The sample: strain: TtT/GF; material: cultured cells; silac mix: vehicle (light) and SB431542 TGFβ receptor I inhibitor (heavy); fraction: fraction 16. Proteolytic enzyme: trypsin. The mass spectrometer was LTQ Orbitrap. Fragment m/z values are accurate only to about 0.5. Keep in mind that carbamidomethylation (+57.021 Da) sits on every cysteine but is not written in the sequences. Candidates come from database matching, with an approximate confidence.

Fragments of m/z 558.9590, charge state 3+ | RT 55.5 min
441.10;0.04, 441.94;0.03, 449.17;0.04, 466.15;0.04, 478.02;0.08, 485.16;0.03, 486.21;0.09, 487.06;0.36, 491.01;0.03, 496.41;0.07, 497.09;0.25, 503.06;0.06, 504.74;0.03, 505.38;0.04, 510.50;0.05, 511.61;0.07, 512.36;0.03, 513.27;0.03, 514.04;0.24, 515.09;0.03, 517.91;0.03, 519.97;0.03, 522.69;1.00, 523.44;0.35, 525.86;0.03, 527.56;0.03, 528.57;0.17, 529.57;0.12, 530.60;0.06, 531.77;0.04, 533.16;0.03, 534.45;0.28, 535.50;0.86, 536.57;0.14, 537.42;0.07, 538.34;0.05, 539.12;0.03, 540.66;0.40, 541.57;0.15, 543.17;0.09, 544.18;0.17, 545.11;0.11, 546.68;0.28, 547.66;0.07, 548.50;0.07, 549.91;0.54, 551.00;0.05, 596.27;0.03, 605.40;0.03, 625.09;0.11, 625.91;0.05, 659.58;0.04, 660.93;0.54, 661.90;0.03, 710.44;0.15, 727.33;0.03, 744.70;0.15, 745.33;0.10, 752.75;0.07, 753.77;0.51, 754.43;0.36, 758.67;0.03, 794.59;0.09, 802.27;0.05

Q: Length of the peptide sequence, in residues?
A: It contains 16 residues.

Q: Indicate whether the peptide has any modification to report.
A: Yes. Present: a heavy SILAC label on K16.

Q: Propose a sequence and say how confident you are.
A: APSVANIGSHCDLSLK(+6)
Assignment confidence: 0.98
Next best: none close

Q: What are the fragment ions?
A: 535.50 -> y15 3+; 660.93 -> y12 2+; 710.44 -> b8 or y13 2+; 753.77 -> y14 2+

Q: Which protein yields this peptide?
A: Filamin-A (Flna, Q8BTM8), residues 2150 to 2165.

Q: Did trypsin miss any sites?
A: None present.

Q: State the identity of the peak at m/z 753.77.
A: That peak, m/z 753.77, is y14 2+: the last 14 residues (SVANIGSHCDLSLK), charge 2+.